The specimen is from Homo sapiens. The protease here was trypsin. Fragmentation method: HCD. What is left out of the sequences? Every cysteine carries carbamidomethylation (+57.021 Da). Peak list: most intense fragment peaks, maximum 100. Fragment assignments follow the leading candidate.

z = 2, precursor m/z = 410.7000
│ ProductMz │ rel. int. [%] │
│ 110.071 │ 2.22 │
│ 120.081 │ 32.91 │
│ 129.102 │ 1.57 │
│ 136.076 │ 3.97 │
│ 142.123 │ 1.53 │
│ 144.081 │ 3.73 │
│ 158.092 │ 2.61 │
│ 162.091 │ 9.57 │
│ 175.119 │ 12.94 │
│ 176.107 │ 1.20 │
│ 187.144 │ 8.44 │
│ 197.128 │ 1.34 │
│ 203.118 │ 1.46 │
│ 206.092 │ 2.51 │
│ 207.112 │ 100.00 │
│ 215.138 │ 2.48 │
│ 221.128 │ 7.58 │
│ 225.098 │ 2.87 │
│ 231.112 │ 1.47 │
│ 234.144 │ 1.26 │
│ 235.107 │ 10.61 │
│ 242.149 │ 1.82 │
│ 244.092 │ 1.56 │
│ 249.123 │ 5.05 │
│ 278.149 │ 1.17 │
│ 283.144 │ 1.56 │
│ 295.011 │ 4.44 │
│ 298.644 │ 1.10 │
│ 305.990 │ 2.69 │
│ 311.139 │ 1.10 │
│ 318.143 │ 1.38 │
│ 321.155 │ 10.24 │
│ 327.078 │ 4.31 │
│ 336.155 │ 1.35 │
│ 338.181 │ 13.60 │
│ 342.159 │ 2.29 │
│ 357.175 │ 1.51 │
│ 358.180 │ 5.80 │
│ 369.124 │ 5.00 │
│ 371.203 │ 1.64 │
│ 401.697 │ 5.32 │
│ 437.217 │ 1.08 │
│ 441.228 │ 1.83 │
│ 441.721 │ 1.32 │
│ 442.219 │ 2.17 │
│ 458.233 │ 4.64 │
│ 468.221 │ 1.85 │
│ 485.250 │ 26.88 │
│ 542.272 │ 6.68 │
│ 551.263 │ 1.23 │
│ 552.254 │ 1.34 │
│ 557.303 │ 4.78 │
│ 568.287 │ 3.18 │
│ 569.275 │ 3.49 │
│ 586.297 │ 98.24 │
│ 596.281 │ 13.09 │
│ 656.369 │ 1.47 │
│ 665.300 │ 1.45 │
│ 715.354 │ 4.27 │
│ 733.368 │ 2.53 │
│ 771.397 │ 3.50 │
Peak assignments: 175.119 -> y1, 338.181 -> y2, 485.250 -> y3, 586.297 -> y4, 733.368 -> y5, 235.107 -> b2, 336.155 -> b3, 158.092 -> y1-NH3, 321.155 -> y2-NH3, 468.221 -> y3-NH3, 568.287 -> y4-H2O, 569.275 -> y4-NH3, 715.354 -> y5-H2O, 358.180 -> y5-H2O^2, 318.143 -> b3-H2O, 207.112 -> a2, 401.697 -> precursor-H2O^2, 221.128 -> internal FT-CO, 231.112 -> internal FT-H2O, 249.123 -> internal FT, 283.144 -> internal FY-CO, 311.139 -> internal FY, 120.081 -> imm. F, 136.076 -> imm. Y
Best candidate: SFTFYR
Estimated confidence: 0.90
Also possible: nothing close
Elemental formula: C40H53N9O10
Calculated mass: 819.3915 Da
Share of listed intensity explained: 76%
From protein: Interleukin-36 receptor antagonist protein (IL36RN, Q9UBH0)
Protein positions: 97-102
Neutral mass: 819.385 Da